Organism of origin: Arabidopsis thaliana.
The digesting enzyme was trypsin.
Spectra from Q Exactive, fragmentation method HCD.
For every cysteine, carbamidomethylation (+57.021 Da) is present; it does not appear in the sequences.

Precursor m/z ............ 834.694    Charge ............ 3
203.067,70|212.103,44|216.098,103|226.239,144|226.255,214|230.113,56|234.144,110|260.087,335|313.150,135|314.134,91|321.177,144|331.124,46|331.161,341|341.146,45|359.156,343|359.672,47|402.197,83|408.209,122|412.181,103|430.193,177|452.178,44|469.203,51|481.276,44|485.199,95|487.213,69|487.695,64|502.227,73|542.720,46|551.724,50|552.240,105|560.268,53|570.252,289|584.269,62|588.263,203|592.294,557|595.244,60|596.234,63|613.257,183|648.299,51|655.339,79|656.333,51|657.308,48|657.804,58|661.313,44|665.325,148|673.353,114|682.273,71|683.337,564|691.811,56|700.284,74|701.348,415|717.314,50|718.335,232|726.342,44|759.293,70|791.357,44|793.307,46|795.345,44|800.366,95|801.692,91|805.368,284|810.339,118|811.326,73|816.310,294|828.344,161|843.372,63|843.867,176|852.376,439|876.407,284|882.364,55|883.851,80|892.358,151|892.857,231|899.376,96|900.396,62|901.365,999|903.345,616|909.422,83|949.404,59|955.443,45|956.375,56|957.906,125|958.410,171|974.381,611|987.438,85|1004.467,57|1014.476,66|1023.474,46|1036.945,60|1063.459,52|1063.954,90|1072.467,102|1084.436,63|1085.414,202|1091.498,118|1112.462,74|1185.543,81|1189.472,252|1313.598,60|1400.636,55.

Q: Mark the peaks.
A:
  234.144 y2 +SK
  321.177 y3 +S
  408.209 y4 +S
  592.294 y6 +PS
  759.293 y7 +S[Phospho]
  816.310 y8 +G
  903.345 y9 +S
  452.178 y9++
  974.381 y10 +A
  487.695 y10++
  551.724 y11++ +Q
  1189.472 y12 +S
  595.244 y12++
  901.365 y18++
  957.906 y19++ +L
  1036.945 y21++ +GT
  1072.467 y22++ +A
  203.067 b2 +SD
  260.087 b3 +G
  359.156 b4 +V
  430.193 b5 +A
  487.213 b6 +G
  588.263 b7 +T
  701.348 b8 +L
  1014.476 b11 +PTD
  1185.543 b13 +GN
  1313.598 b14 +Q
  1400.636 b15 +S
  661.313 y7-H3PO4
  331.161 y7-H3PO4++
  718.335 y8-H3PO4
  359.672 y8-H3PO4++
  805.368 y9-H3PO4
  876.407 y10-H3PO4
  956.375 y10-H2O
  1004.467 y11-H3PO4
  1084.436 y11-H2O
  1085.414 y11-NH3
  542.720 y11-H2O++
  1091.498 y12-H3PO4
  793.307 y16-H2O++
  852.376 y18-H3PO4++
  892.358 y18-H2O++
  892.857 y18-NH3++
  1023.474 y22-H3PO4++
  1063.459 y22-H2O++
  1063.954 y22-NH3++
  341.146 b4-H2O
  412.181 b5-H2O
  469.203 b6-H2O
  570.252 b7-H2O
  683.337 b8-H2O
  402.197 a5
  560.268 a7
  673.353 a8
  212.103 internal AGT-H2O
  216.098 internal QS
  230.113 internal AGT
  314.134 internal PTD
  485.199 internal PTDGN
  613.257 internal PTDGNQ
  958.410 y19++ 13C

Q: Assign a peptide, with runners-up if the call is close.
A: SDGVAGTLPTDGNQSQASGS[Phospho]PSSSSK (confidence 0.99)

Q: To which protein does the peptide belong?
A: Kinesin-like protein KIN-7C, mitochondrial (KIN7C, Q8W5R6), residues 555 to 580 (shared; other genes: 3).